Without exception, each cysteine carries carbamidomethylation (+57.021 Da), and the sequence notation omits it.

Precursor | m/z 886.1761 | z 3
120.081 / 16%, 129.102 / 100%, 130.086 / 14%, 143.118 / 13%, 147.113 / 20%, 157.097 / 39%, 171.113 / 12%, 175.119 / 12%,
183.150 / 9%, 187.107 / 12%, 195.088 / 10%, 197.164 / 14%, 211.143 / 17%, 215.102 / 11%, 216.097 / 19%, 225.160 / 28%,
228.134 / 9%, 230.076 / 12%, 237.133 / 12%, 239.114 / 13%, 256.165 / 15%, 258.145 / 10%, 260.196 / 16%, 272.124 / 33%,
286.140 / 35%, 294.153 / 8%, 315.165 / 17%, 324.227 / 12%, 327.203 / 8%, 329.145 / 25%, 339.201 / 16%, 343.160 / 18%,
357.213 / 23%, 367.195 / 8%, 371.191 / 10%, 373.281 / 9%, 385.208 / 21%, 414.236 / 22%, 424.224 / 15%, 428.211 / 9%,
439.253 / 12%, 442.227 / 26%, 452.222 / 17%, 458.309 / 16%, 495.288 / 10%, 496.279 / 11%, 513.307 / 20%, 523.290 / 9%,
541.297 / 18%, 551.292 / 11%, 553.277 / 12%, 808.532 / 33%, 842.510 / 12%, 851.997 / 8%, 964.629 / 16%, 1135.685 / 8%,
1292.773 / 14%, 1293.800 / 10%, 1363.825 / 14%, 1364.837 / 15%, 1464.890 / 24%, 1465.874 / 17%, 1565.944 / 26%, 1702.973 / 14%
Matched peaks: 129.102 [a2]; 130.086 [y1-NH3]; 147.113 [y1]; 157.097 [b2]; 216.097 [int. SGA]; 228.134 [int. GAV]; 256.165 [b3]; 260.196 [y2]; 272.124 [int. VDG]; 286.140 [int. DGL]; 315.165 [int. VSGA]; 339.201 [int. PLQ]; 357.213 [int. GLVS]; 371.191 [b4]; 373.281 [y3]; 385.208 [int. VDGL]; 428.211 [b5]; 523.290 [b6-H2O]; 541.297 [b6]; 808.532 [y7]; 851.997 [y15^2]; 964.629 [y8]; 1363.825 [y12]; 1364.837 [y12 13C]; 1464.890 [y13]; 1565.944 [y14]; 1702.973 [y15]
Proposed sequence: GVVDGLVSGAVHTTANTIRPPLQLIK [99%]
Modified residues: none | Molecular formula: C118H202N34O35 | Calculated monoisotopic mass: 2655.5072 Da | Error: -0.3 ppm | Bonds covered: 14 of 25 | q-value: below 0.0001 | Organism: Proteus mirabilis | Order not shown by the fragments: G1-V2, V7-V11, A15-I18, P20-Q23

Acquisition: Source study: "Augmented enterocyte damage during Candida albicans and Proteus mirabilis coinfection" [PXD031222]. Species in the dataset: Candida albicans and Proteus mirabilis HI4320. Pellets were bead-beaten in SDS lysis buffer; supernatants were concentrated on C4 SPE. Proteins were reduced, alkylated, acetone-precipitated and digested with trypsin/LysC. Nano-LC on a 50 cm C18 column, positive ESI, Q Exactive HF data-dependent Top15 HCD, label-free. Recorded for this sample: strain: HI4320; medium: KBM cell culture medium; treatment: none (unconditioned medium); time: 5 h. Protein digestion was performed with trypsin. Acquired on Q Exactive HF.